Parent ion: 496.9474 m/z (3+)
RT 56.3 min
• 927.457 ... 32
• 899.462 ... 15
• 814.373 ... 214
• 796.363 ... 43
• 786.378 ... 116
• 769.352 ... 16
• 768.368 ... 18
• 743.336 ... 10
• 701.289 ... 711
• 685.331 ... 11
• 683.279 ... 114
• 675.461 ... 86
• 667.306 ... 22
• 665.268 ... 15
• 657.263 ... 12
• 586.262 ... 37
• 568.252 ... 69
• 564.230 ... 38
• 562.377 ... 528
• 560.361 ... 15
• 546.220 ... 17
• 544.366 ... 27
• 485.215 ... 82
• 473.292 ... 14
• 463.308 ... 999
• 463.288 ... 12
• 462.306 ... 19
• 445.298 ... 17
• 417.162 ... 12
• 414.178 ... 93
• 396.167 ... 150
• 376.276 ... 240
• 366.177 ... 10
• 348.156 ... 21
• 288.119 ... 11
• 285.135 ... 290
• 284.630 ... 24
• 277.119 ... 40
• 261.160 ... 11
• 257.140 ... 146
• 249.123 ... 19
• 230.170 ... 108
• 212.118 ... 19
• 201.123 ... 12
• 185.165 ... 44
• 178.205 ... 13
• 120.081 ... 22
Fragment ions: 120.08 imm(F), 230.17 intact tag, 249.12 internal-FE-CO, 257.14 a2, 277.12 internal-FE, 284.63 b5-H2O 2+, 285.14 b2, 288.12 internal-ATD, 348.16 internal-FEA, 376.28 y1, 396.17 b3-H2O, 414.18 b3, 417.16 internal-EATD, 445.30 y2-H2O, 463.31 y2, 485.22 b4, 544.37 y3-H2O, 562.38 y3, 568.25 b5-H2O, 586.26 b5, 675.46 y4, 683.28 b6-H2O, 701.29 b6, 786.38 a7, 796.36 b7-H2O, 814.37 b7, 899.46 a8, 927.46 b8
Potential peptides:
1. HFEATDILVSK[TMT6plex], 0.99
PTMs: a TMT 6/10/11-plex tag on K11; Bonds covered: 9 of 10; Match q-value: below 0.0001; Protein: Eukaryotic translation initiation factor 5B (Eif5b, Q05D44)

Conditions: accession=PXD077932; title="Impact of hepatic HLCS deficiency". Sample organism: Mus musculus. The sample: run type: fraction series; material: liver; genotype: Hlcs floxed; time: 24 h fasted; tmt mix: eGFP-injected control and iCre-injected Hlcs liver knockout; fraction: 15. Proteins were subjected to digestion with trypsin. Spectra were acquired by HCD fragmentation; the instrument was Orbitrap Fusion Lumos.